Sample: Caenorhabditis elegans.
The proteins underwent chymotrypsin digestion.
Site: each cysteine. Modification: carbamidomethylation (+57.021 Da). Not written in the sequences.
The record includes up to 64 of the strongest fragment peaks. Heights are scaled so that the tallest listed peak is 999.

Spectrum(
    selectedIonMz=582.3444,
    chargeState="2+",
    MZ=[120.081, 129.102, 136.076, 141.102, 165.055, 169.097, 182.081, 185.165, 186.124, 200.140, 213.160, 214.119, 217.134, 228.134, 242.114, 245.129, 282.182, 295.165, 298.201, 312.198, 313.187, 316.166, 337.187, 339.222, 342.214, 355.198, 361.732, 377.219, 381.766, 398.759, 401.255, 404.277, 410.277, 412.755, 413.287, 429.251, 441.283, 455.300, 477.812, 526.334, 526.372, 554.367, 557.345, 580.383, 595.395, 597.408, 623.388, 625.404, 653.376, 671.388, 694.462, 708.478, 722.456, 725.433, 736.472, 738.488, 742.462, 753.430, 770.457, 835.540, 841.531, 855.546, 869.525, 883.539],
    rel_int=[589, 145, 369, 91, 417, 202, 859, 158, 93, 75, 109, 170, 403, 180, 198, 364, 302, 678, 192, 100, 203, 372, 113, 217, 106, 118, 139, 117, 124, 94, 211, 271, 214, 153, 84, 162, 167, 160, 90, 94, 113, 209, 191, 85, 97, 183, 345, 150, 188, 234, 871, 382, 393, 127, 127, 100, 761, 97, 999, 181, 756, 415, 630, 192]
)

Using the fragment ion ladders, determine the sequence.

Given a precursor m/z of 582.3444 and a charge of 2+, the neutral mass equals 1162.674 Da.

b ladder from the N-terminus, baseline proton = 1.007:
b2 245.129: +244.122 = a gap, perhaps F + P, or L/I + M
b3 316.166: +71.037 = A
b4 429.251: +113.085 = L/I
b5 557.345: +128.094 = K
b6 671.388: +114.043 = N
b7 770.457: +99.069 = V
b8 869.525: +99.068 = V
MH+ minus water minus the last b ion: 276.15 = a gap, perhaps L/I + Y

The steps fix [244.122]ALKNVV[276.15], where a mass stands for residues that they leave open. Each L may be isoleucine.

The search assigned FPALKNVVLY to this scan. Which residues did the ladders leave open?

FP weighs 244.121, for the gap of 244.122.
LY weighs 276.147, for the gap of 276.15.
The whole peptide comes to 1162.675 Da, against 1162.674 measured.

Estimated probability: 99%
Peaks accounted for: y1 (182.081), y2 (295.165), b2 (245.129), b3 (316.166), b4 (429.251), b5 (557.345), b6 (671.388), b7 (770.457), b8 (869.525), b6-H2O (653.376), b7-NH3 (753.430), b7-NH3++ (377.219), a2 (217.134), a4 (401.255), a7 (742.462), a8 (841.531), internal-PAL (282.182), internal-NVV (313.187), internal-KNV (342.214), internal-PALK (410.277), internal-KNVV (441.283), internal-LKNV (455.300), internal-PALKNV (623.388), imm(F) (120.081), imm(Y) (136.076)